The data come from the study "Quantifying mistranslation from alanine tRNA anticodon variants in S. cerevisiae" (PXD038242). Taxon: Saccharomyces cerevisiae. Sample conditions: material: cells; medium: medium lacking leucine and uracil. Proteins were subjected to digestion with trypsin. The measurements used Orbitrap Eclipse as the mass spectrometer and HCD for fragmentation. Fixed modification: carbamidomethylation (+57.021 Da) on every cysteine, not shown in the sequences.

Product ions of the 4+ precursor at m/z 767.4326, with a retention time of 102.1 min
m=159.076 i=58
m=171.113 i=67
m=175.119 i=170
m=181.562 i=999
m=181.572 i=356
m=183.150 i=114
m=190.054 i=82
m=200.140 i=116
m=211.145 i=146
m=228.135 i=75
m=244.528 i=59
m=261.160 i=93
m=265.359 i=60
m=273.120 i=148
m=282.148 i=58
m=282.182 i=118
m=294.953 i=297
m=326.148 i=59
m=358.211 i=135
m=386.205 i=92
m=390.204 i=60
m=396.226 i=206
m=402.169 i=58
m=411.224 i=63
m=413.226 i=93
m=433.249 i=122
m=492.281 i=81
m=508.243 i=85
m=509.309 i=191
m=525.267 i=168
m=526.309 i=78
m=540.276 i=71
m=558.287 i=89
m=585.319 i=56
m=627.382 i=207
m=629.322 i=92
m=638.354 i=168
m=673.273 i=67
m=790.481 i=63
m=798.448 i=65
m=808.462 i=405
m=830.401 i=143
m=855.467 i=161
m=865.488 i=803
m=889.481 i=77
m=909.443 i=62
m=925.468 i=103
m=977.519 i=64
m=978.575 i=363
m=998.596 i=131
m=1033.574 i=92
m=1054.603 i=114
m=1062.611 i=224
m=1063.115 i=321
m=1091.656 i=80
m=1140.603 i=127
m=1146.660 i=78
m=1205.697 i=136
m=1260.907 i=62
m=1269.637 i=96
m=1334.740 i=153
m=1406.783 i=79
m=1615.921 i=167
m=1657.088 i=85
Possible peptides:
1. ASNITAANSLPLANLPLAENILPEIITHR (99%)
Modifications: none | Monoisotopic mass: 3065.6873 Da | Error: +4.5 ppm | Explained intensity: 52% | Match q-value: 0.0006 | Organism: Saccharomyces cerevisiae | Observed mass: 3065.701 Da | Order taken from the database: A1-S2, T5-A6, N8-S9, P11-L15, P16-A18, P23-I25, T27-H28
What each peak is:
865.488,y7
808.462,y14^2
978.575,y8
1063.115,y19^2 isotope
1062.611,y19^2
396.226,internal PLAN
509.309,internal PLANL
175.119,y1
638.354,internal PLAENI
525.267,internal PLAEN
1615.921,y14
1334.740,y11
273.120,b3
830.401,b9
1205.697,y10
358.211,a4
433.249,y7^2
282.182,internal PLA
925.468,b10-H2O
413.226,y3
629.322,b7
386.205,b4
558.287,b6
1091.656,y9
526.309,y4
540.276,b6-H2O
411.224,internal PLAE
159.076,b2